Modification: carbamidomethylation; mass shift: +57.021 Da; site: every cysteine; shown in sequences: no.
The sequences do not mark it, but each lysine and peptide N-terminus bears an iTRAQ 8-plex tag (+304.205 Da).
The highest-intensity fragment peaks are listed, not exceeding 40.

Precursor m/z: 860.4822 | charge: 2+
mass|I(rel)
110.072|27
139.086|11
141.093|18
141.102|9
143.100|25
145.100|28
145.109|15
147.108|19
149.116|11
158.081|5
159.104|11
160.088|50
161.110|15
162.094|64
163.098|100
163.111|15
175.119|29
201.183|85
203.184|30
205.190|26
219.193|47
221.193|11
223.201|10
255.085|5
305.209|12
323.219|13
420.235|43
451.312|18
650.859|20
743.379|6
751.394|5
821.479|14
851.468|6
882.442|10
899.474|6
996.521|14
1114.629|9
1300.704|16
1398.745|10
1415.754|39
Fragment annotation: 451.31 = y1 +K, 821.48 = y4 +PCL, 1114.63 = y6 +HR, 1300.70 = y7 +W, 650.86 = y7^2, 420.24 = b1 +D, 743.38 = b3 +WH, 899.47 = b4 +R, 996.52 = b5 +P, 882.44 = b4-NH3, 851.47 = p-H2O^2, 110.07 = H immonium, 305.21 = intact tag
Candidates:
1. DWHRPCLK (99%)
Mods: only the fixed ones | Intensity explained: 22% | Bond coverage: 6 of 7 | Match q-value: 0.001 | Source protein: Cysteine-rich protein 1 (CRIP1, P50238) | Precursor neutral mass: 1718.950 Da

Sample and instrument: Sample source (organism): Homo sapiens. Experimental condition: material: uterosacral ligament connective tissue. Enzymatic digestion was performed using trypsin. Instrument of acquisition: Q Exactive.